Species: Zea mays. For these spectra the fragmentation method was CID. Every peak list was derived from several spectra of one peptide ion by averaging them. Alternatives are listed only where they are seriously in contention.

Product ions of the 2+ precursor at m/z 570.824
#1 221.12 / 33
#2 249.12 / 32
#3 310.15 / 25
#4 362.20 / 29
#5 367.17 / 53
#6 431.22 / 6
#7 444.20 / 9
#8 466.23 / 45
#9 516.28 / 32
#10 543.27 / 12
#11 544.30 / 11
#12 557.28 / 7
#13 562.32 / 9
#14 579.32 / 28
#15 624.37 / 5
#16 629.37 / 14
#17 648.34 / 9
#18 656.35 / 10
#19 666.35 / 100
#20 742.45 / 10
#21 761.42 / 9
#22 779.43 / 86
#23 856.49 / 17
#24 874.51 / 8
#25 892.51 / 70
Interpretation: TFLLSLVGPGH - 99%
Calculated mass: 1139.6339 Da; Matched intensity: 82%; Cleavages seen: 7 of 10; Order taken from the database: T1-F2, P9-H11
Explained peaks:
ion	m/z
y7	666.35
y8	779.43
y9	892.51
y4	367.17
y5	466.23
a2	221.12
b2	249.12
b3	362.20
y6	579.32
y3	310.15
b5-H2O	544.30
y7-H2O	648.34
y8-H2O	761.42
b5	562.32
y9-H2O	874.51